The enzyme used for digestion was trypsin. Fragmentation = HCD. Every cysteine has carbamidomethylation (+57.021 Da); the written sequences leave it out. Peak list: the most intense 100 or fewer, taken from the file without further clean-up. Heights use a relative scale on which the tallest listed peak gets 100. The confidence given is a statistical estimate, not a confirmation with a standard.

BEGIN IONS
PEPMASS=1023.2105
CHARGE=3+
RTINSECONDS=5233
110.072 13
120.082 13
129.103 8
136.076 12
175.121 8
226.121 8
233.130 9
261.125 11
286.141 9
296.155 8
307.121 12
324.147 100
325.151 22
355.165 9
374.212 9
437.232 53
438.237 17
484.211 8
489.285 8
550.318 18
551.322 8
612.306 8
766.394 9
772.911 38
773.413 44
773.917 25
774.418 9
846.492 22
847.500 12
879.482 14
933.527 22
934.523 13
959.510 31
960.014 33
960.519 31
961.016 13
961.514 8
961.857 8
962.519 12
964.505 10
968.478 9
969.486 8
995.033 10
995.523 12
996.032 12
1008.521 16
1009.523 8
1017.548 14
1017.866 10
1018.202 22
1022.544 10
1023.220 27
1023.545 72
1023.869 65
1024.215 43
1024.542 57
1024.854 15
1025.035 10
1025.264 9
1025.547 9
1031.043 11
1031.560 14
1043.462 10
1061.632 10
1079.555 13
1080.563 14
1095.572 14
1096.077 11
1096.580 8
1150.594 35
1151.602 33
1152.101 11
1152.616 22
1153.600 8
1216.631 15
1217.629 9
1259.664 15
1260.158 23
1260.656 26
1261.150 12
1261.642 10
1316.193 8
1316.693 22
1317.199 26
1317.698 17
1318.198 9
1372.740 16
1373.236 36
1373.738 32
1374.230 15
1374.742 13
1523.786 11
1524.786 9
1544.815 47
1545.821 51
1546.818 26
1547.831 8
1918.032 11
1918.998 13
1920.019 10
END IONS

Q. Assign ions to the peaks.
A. 175.121 [y1], 489.285 [y4], 846.492 [y7], 933.527 [y8], 1061.632 [y9], 1544.815 [y13], 772.911 [y13++], 1918.032 [y16], 959.510 [y16++], 995.033 [y17++], 1259.664 [y22++], 1316.193 [y23++], 1372.740 [y24++], 324.147 [b2], 437.232 [b3], 550.318 [b4], 766.394 [b6], 879.482 [b7], 1008.521 [b8], 1079.555 [b9], 1150.594 [b10], 1523.786 [b13], 1216.631 [b21++], 296.155 [a2], 1017.548 [precursor-NH3+++], 226.121 [internal PQ], 233.130 [internal PY-CO], 261.125 [internal PY], 355.165 [internal PQE], 374.212 [internal PYL], 484.211 [internal PQEE], 612.306 [internal PQEEK], 110.072 [immonium H], 120.082 [immonium F], 136.076 [immonium Y], 325.151 [b2 isotope], 438.237 [b3 isotope], 551.322 [b4 isotope], 773.413 [y13++ isotope], 773.917 [y13++ 2nd isotope], 774.418 [y13++ 3rd isotope], 847.500 [y7 isotope], 934.523 [y8 isotope], 960.014 [y16++ isotope], 960.519 [y16++ 2nd isotope], 961.016 [y16++ 3rd isotope], 1009.523 [b8 isotope], 1080.563 [b9 isotope], 1151.602 [b10 isotope], 1260.158 [y22++ isotope], 1260.656 [y22++ 2nd isotope], 1261.150 [y22++ 3rd isotope], 1316.693 [y23++ isotope], 1317.199 [y23++ 2nd isotope], 1317.698 [y23++ 3rd isotope], 1373.236 [y24++ isotope], 1373.738 [y24++ 2nd isotope], 1374.230 [y24++ 3rd isotope], 1524.786 [b13 isotope], 1545.821 [y13 isotope], 1546.818 [y13 2nd isotope], 1547.831 [y13 3rd isotope]

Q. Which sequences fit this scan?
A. WHLLSELEAAPYLPQEEKSPLFSVQR - 99%

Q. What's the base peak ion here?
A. The peak at m/z 324.147 is the ion b2, which here means the first 2 residues (WH), charge 1+.